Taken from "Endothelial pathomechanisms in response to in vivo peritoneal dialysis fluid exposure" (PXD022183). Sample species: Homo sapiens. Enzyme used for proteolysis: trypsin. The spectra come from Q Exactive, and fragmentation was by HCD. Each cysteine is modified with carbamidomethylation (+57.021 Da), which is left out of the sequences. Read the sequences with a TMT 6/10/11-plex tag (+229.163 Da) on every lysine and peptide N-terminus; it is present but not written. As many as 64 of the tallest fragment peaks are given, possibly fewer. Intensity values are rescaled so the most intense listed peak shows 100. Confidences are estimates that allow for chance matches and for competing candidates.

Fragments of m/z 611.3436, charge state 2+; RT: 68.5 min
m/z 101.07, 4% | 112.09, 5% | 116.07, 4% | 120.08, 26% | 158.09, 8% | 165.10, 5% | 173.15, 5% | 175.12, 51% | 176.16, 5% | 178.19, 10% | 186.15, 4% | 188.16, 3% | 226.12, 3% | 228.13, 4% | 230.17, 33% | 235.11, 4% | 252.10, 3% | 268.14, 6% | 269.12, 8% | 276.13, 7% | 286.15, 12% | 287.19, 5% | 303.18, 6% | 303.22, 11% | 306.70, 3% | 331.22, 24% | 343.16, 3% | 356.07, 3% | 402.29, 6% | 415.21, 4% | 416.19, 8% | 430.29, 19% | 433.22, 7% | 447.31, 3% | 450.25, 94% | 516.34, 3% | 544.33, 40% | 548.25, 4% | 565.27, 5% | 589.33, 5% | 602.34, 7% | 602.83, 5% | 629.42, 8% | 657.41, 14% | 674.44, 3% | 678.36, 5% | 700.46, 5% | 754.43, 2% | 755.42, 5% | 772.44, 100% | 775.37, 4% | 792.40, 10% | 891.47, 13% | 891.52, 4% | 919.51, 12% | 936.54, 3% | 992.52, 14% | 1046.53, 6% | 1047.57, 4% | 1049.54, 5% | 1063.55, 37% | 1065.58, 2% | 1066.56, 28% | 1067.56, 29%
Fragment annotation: [(175.12, "y1"), (303.18, "y2"), (450.25, "y3"), (565.27, "y4"), (678.36, "y5"), (792.40, "y6"), (891.47, "y7"), (331.22, "b1"), (430.29, "b2"), (544.33, "b3"), (657.41, "b4"), (772.44, "b5"), (919.51, "b6"), (1047.57, "b7"), (158.09, "y1-NH3"), (286.15, "y2-NH3"), (433.22, "y3-NH3"), (548.25, "y4-NH3"), (775.37, "y6-NH3"), (754.43, "b5-H2O"), (755.42, "b5-NH3"), (303.22, "a1"), (402.29, "a2"), (516.34, "a3"), (629.42, "a4"), (891.52, "a6"), (602.34, "parent-H2O(2+)"), (602.83, "parent-NH3(2+)"), (228.13, "int(NL)"), (276.13, "int(FQ)"), (343.16, "int(NLD)"), (101.07, "immonium Q"), (112.09, "immonium R-NH3"), (120.08, "immonium F"), (230.17, "cleaved tag")]
Best candidate: TVNLDFQR
Estimated probability: 0.99
Not ruled out: none close
Mods: only the fixed ones
Molecular formula: C51[13C]4H89N14[15N]O16
Calculated monoisotopic mass: 1220.6716 Da
Precursor mass error: +0.8 ppm
Share of listed intensity explained: 72%
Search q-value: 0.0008
From protein: Acid ceramidase (ASAH1, Q13510)
Location: 186-193
Protein's organism: Homo sapiens
Neutral mass: 1220.673 Da
Termini: one end was not made by the enzyme
Order not fixed by the main ion series: none